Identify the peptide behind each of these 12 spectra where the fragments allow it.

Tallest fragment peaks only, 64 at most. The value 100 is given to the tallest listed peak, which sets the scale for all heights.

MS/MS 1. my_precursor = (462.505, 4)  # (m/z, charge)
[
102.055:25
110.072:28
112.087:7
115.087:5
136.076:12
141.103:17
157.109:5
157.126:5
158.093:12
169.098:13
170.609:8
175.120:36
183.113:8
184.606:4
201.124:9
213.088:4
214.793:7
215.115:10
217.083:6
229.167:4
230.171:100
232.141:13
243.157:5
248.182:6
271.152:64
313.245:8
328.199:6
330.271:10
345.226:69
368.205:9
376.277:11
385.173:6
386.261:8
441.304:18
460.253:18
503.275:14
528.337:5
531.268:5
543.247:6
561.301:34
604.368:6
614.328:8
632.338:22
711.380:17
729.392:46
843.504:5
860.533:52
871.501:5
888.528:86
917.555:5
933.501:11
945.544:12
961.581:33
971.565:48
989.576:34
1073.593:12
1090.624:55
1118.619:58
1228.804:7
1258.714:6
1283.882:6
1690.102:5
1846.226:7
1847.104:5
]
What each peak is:
- 175.120: y1
- 232.141: y2
- 345.226: y3
- 460.253: y4
- 561.301: y5
- 632.338: y6
- 729.392: y7
- 271.152: b3
- 368.205: b4
- 184.606: b4²⁺
- 531.268: b5
- 888.528: b6
- 989.576: b7
- 1118.619: b8
- 157.109: y1-H2O
- 158.093: y1-NH3
- 215.115: y2-NH3
- 328.199: y3-NH3
- 614.328: y6-H2O
- 711.380: y7-H2O
- 871.501: b6-NH3
- 971.565: b7-H2O
- 243.157: a3
- 503.275: a5
- 860.533: a6
- 961.581: a7
- 1090.624: a8
- 141.103: PA-CO internal
- 169.098: PA internal
- 217.083: TD internal
- 385.173: PATD internal
- 102.055: imm(E)
- 112.087: imm(R-NH3)
- 136.076: imm(Y)
- 230.171: whole tag
Proposed peptide: RGGPYK[TMT6plex]TEPATDLGR - firm

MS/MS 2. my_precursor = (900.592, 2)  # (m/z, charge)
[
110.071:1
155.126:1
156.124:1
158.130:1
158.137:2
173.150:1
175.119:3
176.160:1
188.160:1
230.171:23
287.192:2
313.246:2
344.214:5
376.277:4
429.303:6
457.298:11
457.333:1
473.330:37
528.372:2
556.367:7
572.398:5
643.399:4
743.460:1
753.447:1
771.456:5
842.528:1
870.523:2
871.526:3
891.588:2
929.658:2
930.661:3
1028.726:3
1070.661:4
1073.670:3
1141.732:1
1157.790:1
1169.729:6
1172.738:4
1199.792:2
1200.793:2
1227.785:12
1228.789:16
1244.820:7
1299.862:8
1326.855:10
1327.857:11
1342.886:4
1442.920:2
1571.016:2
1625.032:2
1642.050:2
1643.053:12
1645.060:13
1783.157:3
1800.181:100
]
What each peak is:
- 376.277: y1
- 473.330: y2
- 572.398: y3
- 929.658: y4
- 1028.726: y5
- 1342.886: y8
- 287.192: b1
- 344.214: b2
- 457.298: b3
- 556.367: b4
- 643.399: b5
- 771.456: b6
- 870.523: b7
- 1227.785: b8
- 1326.855: b9
- 753.447: b6-H2O
- 429.303: a3
- 528.372: a4
- 743.460: a6
- 842.528: a7
- 1199.792: a8
- 230.171: whole tag
- 871.526: b7 iso1
- 930.661: y4 iso1
- 1200.793: a8 iso1
- 1228.789: b8 iso1
- 1327.857: b9 iso1
Proposed peptide: [TMT6plex]-GGIVSQVK[TMT6plex]VPK[TMT6plex] isolated at M+1 - firm

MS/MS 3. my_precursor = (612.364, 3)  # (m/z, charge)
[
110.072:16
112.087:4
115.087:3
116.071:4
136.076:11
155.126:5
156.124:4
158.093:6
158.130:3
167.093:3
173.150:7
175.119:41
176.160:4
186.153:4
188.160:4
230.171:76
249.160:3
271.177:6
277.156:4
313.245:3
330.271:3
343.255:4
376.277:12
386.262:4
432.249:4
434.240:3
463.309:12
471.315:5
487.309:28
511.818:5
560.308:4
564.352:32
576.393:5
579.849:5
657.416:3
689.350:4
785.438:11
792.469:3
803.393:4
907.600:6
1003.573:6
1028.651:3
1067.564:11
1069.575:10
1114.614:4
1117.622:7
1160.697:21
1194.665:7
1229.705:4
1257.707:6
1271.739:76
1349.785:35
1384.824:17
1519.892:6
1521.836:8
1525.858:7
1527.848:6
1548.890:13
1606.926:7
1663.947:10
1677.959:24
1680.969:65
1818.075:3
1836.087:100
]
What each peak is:
- 175.119: y1
- 564.352: y4
- 487.309: b2
- 471.315: b4²⁺
- 1028.651: b5
- 1271.739: b7
- 1384.824: b8
- 158.093: y1-NH3
- 271.177: y2-NH3
- 434.240: y3-NH3
- 330.271: a1
- 785.438: PK[TMT6plex]SQD internal
- 112.087: imm(R-NH3)
- 136.076: imm(Y)
- 230.171: whole tag
Proposed peptide: K[TMT6plex]EPK[TMT6plex]SQDIYLR - fair; [TMT6plex]-KEPK[TMT6plex]SQDIYLR - speculative

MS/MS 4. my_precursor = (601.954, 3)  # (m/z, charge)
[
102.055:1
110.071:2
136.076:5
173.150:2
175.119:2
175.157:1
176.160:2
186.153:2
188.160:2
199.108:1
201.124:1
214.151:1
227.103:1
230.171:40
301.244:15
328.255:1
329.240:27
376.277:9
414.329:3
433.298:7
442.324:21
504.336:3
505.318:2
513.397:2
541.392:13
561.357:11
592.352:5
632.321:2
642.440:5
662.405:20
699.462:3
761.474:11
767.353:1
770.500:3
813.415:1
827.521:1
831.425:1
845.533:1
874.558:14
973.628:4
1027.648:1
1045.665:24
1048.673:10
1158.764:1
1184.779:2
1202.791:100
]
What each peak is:
- 376.277: y1
- 505.318: y2
- 592.352: y3
- 199.108: b2
- 102.055: imm(E)
- 136.076: imm(Y)
- 230.171: whole tag
Proposed peptide: TPEEGGYSYDISEK[TMT6plex] - fair

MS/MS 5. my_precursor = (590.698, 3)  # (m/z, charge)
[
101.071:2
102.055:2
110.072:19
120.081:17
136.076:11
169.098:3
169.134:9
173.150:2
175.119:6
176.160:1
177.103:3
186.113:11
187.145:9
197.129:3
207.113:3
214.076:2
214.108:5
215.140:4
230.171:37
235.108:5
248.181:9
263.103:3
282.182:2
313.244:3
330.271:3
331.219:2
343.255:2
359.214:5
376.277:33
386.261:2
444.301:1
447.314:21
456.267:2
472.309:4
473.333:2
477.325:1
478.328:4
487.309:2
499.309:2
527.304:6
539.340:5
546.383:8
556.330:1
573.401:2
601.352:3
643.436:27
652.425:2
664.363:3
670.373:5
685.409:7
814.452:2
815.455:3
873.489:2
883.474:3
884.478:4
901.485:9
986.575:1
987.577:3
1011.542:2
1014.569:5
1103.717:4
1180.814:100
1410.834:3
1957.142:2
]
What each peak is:
- 376.277: y1
- 447.314: y2
- 546.383: y3
- 643.436: y4
- 343.255: b1
- 685.409: b3
- 814.452: b4
- 901.485: b5
- 1014.569: b6
- 883.474: b5-H2O
- 873.489: a5
- 986.575: a6
- 102.055: imm(E)
- 230.171: whole tag
Proposed peptide: [TMT6plex]-INK[Succinyl]ESLLPVAK[TMT6plex] - good

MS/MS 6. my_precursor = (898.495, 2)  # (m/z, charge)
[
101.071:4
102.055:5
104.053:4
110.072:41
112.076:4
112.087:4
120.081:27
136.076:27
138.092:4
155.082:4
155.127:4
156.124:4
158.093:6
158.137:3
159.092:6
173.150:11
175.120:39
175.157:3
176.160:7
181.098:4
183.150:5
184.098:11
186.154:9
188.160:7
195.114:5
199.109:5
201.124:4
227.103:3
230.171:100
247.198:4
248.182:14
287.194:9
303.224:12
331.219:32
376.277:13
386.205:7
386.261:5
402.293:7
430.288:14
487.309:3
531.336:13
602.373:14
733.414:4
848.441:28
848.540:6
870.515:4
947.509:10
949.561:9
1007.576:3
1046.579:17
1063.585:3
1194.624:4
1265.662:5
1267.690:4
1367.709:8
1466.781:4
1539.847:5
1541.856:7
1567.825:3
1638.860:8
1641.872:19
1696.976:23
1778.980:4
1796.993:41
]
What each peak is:
- 175.120: y1
- 1063.585: y8
- 1194.624: y9
- 1265.662: y10
- 331.219: b1
- 430.288: b2
- 531.336: b3
- 602.373: b4
- 733.414: b5
- 848.441: b6
- 947.509: b7
- 1046.579: b8
- 158.093: y1-NH3
- 386.205: y2-NH3
- 303.224: a1
- 402.293: a2
- 104.053: imm(M)
- 112.087: imm(R-NH3)
- 136.076: imm(Y)
- 230.171: whole tag
Proposed peptide: [TMT6plex]-TVTAMDVVYALK[Succinyl]R - good

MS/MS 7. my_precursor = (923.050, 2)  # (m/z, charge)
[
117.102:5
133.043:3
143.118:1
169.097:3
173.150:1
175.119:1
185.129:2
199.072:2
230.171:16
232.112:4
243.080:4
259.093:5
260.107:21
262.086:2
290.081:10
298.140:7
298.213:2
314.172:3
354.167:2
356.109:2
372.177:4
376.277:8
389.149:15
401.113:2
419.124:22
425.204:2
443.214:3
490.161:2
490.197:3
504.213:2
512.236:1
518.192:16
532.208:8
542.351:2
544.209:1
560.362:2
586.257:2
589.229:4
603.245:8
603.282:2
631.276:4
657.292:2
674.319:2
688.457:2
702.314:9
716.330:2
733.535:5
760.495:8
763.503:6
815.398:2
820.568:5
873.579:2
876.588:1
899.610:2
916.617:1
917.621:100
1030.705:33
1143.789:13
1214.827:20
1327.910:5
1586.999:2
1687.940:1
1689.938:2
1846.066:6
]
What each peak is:
- 376.277: y1
- 733.535: y2
- 820.568: y3
- 917.621: y4
- 1030.705: y5
- 1143.789: y6
- 1214.827: y7
- 1327.910: y8
- 260.107: b2
- 389.149: b3
- 518.192: b4
- 631.276: b5
- 702.314: b6
- 815.398: b7
- 899.610: y4-H2O
- 232.112: a2
- 490.197: a4
- 603.282: a5
- 674.319: a6
- 185.129: IA internal
- 259.093: EE internal
- 262.086: C[Carbamidomethyl]E-CO internal
- 290.081: C[Carbamidomethyl]E internal
- 298.213: IAI internal
- 314.172: EIA internal
- 354.167: EEI-H2O internal
- 372.177: EEI internal
- 401.113: C[Carbamidomethyl]EE-H2O internal
- 419.124: C[Carbamidomethyl]EE internal
- 443.214: EEIA internal
- 532.208: C[Carbamidomethyl]EEI internal
- 542.351: PSK[TMT6plex] internal
- 133.043: imm(C(cam))
- 230.171: whole tag
Proposed peptide: VC[Carbamidomethyl]EEIAIIPSK[TMT6plex]K[TMT6plex] - firm

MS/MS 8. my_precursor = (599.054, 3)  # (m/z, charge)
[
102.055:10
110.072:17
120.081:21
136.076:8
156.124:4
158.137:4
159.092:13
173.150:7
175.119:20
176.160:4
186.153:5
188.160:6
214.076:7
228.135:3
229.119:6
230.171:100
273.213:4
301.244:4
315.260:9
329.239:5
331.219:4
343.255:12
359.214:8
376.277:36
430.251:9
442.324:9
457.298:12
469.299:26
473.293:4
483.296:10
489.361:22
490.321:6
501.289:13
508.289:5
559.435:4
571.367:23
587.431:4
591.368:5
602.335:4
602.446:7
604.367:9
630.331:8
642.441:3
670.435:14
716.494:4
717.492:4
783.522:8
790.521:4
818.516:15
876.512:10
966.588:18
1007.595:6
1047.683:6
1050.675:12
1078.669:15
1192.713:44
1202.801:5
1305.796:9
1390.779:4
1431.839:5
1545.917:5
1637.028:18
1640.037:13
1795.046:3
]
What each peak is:
- 376.277: y1
- 489.361: y2
- 602.446: y3
- 716.494: y4
- 604.367: y9²⁺
- 587.431: b1
- 818.516: b4
- 483.296: b5²⁺
- 1078.669: b6
- 1192.713: b7
- 1305.796: b8
- 559.435: a1
- 790.521: a4
- 1050.675: a6
- 120.081: imm(F)
- 230.171: whole tag
- 717.492: y4 iso1
Proposed peptide: [TMT6plex]-K[TMT6plex]SSGFLNLIK[TMT6plex] isolated at M+1 - firm

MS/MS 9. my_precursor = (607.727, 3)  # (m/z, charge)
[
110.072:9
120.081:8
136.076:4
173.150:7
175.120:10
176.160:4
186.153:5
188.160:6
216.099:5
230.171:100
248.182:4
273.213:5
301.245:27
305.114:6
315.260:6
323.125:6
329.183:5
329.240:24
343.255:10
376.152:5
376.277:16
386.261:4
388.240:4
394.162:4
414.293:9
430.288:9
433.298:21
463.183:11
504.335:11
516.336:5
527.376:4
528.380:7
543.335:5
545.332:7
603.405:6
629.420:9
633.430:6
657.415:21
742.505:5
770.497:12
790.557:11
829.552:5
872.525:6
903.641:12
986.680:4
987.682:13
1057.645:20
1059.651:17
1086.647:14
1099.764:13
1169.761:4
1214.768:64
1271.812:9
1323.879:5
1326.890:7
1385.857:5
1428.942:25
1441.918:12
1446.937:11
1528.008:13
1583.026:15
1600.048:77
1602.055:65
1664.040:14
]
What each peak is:
- 376.277: y1
- 433.298: y2
- 790.557: y3
- 903.641: y4
- 329.240: b1
- 430.288: b2
- 657.415: b4
- 770.497: b5
- 986.680: y5-CH4SO
- 1099.764: y6-CH4SO
- 1326.890: y8-CH4SO
- 1323.879: b8-CH4SO
- 301.245: a1
- 516.336: a3
- 629.420: a4
- 742.505: a5
- 230.171: whole tag
- 987.682: y5-CH4SO iso1
Proposed peptide: [TMT6plex]-VTNLLM[Oxidation]LK[TMT6plex]GK[TMT6plex] isolated at M+1 - good

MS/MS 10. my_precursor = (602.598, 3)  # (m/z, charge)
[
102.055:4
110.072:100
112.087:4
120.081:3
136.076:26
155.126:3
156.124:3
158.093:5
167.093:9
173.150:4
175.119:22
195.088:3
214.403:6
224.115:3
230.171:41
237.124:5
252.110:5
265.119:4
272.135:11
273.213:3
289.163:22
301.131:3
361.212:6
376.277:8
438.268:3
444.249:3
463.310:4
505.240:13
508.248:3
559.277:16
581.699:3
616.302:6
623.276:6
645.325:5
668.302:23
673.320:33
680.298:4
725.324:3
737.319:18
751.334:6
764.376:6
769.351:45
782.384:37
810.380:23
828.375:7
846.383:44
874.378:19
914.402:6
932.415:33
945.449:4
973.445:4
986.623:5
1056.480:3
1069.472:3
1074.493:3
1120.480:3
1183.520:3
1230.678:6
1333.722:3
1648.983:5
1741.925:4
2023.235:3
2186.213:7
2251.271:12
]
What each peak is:
- 175.119: y1
- 289.163: y2
- 505.240: y4
- 668.302: y5
- 769.351: y6
- 932.415: y7
- 1069.472: y8
- 1183.520: y10
- 361.212: b1
- 508.248: b2
- 623.276: b3
- 680.298: b4
- 737.319: b5
- 874.378: b6
- 158.093: y1-NH3
- 272.135: y2-NH3
- 751.334: y6-H2O
- 914.402: y7-H2O
- 444.249: b2-CH4SO
- 559.277: b3-CH4SO
- 616.302: b4-CH4SO
- 673.320: b5-CH4SO
- 810.380: b6-CH4SO
- 973.445: b7-CH4SO
- 1074.493: b8-CH4SO
- 1120.480: b8-H2O
- 846.383: a6
- 167.093: GH-CO internal
- 195.088: GH internal
- 237.124: YT-CO internal
- 252.110: GGH internal
- 265.119: YT internal
- 301.131: HY internal
- 102.055: imm(E)
- 110.072: imm(H)
- 112.087: imm(R-NH3)
- 136.076: imm(Y)
- 230.171: whole tag
Proposed peptide: [TMT6plex]-MM[Oxidation]N[Deamidated]GGHYTYSENR - firm

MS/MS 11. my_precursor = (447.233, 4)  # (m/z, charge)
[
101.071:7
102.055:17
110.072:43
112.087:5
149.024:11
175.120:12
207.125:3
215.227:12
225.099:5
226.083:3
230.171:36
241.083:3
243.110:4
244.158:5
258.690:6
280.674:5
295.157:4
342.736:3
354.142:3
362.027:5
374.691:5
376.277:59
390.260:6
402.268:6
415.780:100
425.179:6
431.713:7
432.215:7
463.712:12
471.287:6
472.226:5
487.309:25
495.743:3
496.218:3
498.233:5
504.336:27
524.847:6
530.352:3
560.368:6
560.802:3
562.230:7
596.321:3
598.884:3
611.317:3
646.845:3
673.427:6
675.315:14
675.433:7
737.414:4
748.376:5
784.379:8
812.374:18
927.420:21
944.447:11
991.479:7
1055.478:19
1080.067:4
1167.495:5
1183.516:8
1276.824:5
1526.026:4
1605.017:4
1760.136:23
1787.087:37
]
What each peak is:
- 376.277: y1
- 504.336: y2
- 562.230: b4
- 675.315: b5
- 812.374: b6
- 463.712: b7²⁺
- 1183.516: b9
- 487.309: y2-NH3
- 244.158: y2-NH3²⁺
- 498.233: b4-CH4SO
- 611.317: b5-CH4SO
- 748.376: b6-CH4SO
- 784.379: a6
- 101.071: imm(Q)
- 102.055: imm(E)
- 110.072: imm(H)
- 112.087: imm(R-NH3)
- 230.171: whole tag
Proposed peptide: RM[Oxidation]EELHNQEVQK[TMT6plex] - firm

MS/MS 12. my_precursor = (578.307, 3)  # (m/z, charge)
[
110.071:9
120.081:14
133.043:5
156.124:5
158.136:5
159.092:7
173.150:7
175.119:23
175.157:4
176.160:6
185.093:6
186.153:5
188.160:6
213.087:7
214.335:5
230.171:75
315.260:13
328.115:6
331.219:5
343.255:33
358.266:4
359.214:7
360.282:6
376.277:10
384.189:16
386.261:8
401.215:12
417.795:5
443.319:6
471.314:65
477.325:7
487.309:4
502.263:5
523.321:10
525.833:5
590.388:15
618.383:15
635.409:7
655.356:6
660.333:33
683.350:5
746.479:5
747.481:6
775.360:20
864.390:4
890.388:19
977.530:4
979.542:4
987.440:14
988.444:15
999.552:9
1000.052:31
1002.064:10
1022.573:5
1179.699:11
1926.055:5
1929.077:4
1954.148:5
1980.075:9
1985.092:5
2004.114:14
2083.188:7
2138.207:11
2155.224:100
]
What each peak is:
- 175.119: y1
- 401.215: y3
- 502.263: y4
- 660.333: y6
- 775.360: y7
- 890.388: y8
- 987.440: y9
- 746.479: b4
- 384.189: y3-NH3
- 120.081: imm(F)
- 230.171: whole tag
- 988.444: y9 iso1
Proposed peptide: IQFK[TMT6plex]PDDGTTPER - firm

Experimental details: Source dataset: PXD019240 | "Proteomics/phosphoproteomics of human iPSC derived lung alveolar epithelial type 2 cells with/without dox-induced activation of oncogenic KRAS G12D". The sample under study is from Homo sapiens. Proteolytic enzyme: trypsin. Mass spectrometer used: Q Exactive HF-X. Where isotope peaks gave a fragment's charge, it was converted to its singly charged m/z.